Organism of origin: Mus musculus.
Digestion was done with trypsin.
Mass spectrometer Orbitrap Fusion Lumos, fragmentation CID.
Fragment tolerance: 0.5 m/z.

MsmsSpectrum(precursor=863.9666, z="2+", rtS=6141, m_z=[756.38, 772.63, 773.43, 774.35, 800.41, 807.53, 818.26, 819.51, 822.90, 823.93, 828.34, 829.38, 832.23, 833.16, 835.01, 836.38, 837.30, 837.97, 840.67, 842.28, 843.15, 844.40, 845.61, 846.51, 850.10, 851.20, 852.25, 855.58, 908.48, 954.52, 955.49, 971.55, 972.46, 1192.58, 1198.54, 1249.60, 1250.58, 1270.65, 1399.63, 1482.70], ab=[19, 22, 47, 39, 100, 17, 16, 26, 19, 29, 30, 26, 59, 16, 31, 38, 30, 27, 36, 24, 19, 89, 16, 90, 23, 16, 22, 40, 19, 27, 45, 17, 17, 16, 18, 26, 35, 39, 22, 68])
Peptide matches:
* (tmt)-VNSAGDVVGLQPDAR (prob. 0.60)
Measured neutral mass: 1725.919 Da
Interpreted peaks:
855.58  y8
954.52  y9
773.43  b6
971.55  b8
756.38  y7 or b6-NH3